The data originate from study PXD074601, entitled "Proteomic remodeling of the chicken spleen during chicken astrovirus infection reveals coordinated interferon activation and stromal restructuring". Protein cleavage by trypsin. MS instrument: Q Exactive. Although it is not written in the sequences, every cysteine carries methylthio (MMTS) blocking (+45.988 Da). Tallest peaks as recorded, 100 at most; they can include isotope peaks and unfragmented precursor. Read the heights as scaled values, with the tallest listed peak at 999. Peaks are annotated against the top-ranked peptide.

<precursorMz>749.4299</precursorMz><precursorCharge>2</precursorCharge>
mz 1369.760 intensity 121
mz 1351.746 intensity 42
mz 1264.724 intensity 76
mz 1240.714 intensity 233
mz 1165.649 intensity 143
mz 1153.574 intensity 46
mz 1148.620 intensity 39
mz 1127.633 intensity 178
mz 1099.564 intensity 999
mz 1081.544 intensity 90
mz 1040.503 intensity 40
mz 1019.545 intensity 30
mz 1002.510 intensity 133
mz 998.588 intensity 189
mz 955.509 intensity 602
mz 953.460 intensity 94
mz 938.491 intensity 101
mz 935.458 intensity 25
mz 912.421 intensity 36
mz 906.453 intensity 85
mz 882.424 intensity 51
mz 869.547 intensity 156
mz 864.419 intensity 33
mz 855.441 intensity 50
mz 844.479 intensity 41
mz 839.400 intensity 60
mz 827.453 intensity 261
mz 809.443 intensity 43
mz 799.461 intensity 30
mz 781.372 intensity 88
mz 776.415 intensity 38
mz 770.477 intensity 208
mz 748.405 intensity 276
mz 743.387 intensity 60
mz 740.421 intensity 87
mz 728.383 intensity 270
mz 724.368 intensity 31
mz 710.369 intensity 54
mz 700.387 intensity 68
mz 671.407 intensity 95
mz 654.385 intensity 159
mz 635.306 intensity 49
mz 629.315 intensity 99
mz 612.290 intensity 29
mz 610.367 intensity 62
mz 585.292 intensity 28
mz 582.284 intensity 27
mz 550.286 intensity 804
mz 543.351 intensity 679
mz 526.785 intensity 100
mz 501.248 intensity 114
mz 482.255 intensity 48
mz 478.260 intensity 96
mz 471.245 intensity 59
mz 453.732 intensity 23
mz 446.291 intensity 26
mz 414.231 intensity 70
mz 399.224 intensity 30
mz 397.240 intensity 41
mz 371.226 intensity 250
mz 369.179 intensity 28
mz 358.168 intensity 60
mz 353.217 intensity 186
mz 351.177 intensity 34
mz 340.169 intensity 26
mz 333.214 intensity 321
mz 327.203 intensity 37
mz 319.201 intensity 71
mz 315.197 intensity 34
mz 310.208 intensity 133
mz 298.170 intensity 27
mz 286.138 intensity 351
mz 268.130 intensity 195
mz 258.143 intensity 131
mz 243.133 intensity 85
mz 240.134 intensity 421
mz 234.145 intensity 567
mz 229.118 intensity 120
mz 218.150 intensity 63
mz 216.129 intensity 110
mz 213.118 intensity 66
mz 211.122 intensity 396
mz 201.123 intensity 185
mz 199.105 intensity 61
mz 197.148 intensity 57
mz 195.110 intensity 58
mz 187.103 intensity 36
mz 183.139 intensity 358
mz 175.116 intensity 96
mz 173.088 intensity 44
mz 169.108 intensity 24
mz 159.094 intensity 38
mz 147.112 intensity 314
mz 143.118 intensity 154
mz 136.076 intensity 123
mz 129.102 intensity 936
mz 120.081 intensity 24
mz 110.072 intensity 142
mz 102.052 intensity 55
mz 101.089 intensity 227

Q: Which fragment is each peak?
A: 147.112: y1+ +K, 234.145: y2+ +S, 333.214: y3+ +V, 446.291: y4+ +I, 543.351: y5+ +P, 671.407: y6+ +Q, 770.477: y7+ +V, 869.547: y8+ +V, 998.588: y9+ +E, 1127.633: y10+ +E, 1240.714: y11+ +L, 1369.760: y12+ +E, 258.143: b2+ +KE, 371.226: b3+ +L, 629.315: b5+ +EE, 728.383: b6+ +V, 827.453: b7+ +V, 414.231: b7++, 955.509: b8+ +Q, 478.260: b8++, 526.785: b9++ +P, 1165.649: b10+ +I, 1264.724: b11+ +V, 1351.746: b12+ +S, 129.102: y1-H2O+, 654.385: y6-NH3+, 327.203: y6-H2O++, 240.134: b2-H2O+, 353.217: b3-H2O+, 482.255: b4-H2O+, 612.290: b5-NH3+, 710.369: b6-H2O+, 809.443: b7-H2O+, 938.491: b8-NH3+, 1148.620: b10-NH3+, 700.387: a6+, 799.461: a7+, 740.421: p-H2O++, 201.123: EV-CO internal, 229.118: EV internal, 243.133: EL internal, 471.245: LEEV internal

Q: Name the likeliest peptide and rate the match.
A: KELEEVVQPIVSK
Probability: 99%

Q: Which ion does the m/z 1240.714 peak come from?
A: At m/z 1240.714 the ion is y11+, which denotes the last 11 residues (LEEVVQPIVSK), charge 1+.

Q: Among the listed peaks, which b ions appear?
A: b2, b3, b5, b6, b7, b8, b9, b10, b11 and b12.

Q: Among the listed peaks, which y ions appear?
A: y1, y2, y3, y4, y5, y6, y7, y8, y9, y10, y11 and y12.